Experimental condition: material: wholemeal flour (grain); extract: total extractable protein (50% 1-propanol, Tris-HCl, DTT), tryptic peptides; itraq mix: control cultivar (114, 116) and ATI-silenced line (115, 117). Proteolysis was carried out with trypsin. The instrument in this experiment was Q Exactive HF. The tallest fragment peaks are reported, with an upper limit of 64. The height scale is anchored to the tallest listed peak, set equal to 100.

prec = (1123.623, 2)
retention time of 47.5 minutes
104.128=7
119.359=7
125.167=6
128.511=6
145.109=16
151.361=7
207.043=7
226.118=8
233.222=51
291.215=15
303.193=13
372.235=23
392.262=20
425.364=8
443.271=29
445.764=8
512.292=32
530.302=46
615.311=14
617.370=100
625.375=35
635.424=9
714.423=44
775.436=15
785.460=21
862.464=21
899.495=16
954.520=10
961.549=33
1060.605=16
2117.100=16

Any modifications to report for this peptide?
Yes. Modification list: an iTRAQ 4-plex tag on the N-terminus and an iTRAQ 4-plex tag on K19.

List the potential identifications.
[iTRAQ4plex]-VQASIAANTWVVSGTPQTK[iTRAQ4plex], 0.99

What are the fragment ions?
291.215 y1, 392.262 y2, 617.370 y4, 775.436 y6, 862.464 y7, 961.549 y8, 1060.605 y9, 372.235 b2, 443.271 b3, 530.302 b4, 714.423 b6, 785.460 b7, 899.495 b8, 512.292 b4-H2O, 625.375 b5-H2O, 226.118 internal PQ, 145.109 intact tag

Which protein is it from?
Nascent polypeptide-associated complex subunit beta (TRITD_5Av1G256090, A0A9R0WX30, Triticum turgidum), residues 114 to 132 (other genes whose proteins hold it: 8).

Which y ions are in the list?
y1, y2, y4, y6, y7, y8 and y9.

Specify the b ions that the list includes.
b2, b3, b4, b6, b7 and b8.

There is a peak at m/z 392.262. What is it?
m/z 392.262 is y2: the last 2 residues (TK), charge 1+.